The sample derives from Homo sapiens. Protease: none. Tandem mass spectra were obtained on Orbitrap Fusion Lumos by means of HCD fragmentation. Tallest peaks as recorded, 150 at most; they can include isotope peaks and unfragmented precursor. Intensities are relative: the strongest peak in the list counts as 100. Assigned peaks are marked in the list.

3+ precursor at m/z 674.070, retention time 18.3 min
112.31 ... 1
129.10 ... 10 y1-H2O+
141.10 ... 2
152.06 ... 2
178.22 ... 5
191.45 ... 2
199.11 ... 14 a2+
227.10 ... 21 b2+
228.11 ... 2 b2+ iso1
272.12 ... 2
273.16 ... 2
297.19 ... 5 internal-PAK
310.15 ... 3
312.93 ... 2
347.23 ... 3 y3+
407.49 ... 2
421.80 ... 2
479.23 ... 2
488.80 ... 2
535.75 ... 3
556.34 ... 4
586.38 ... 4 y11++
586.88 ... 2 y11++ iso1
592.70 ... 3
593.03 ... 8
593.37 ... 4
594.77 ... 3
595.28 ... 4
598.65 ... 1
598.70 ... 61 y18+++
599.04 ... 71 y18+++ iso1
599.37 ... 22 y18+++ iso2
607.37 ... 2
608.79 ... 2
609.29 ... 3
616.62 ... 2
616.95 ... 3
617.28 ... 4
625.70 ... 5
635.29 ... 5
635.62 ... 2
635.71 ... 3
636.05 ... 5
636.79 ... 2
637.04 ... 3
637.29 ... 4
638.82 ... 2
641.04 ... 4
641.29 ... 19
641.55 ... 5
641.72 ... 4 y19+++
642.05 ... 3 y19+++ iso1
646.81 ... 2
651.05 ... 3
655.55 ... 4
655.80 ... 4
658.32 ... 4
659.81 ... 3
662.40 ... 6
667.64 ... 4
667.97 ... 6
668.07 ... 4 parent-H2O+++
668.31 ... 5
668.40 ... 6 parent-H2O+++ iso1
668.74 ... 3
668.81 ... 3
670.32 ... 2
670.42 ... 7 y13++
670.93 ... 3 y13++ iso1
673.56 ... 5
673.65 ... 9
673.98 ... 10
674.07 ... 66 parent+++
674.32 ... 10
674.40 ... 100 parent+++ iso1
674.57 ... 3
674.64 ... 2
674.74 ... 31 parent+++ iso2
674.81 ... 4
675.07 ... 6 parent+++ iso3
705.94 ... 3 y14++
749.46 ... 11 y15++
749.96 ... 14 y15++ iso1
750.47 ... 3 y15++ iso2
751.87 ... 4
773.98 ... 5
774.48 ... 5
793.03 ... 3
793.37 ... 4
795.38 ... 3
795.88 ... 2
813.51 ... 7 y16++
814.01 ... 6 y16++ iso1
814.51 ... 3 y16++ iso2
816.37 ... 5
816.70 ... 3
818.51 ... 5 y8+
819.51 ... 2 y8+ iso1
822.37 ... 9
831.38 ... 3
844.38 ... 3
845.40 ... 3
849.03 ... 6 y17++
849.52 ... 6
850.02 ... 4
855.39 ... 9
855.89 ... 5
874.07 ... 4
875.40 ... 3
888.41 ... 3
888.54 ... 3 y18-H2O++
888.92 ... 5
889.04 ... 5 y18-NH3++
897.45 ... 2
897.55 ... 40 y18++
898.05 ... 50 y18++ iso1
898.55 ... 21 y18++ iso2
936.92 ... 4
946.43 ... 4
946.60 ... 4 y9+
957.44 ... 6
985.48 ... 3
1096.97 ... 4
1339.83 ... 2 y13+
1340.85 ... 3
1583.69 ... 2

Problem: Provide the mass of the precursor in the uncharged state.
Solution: Mass (neutral) 2019.188 Da, computed as (m/z − 1.00728) × 3.

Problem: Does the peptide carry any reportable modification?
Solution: No modifications to list.

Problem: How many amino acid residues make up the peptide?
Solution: It contains 20 residues.

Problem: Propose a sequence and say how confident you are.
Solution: PEPAKSAPAPKKGSKKAVTK
Confidence: 0.99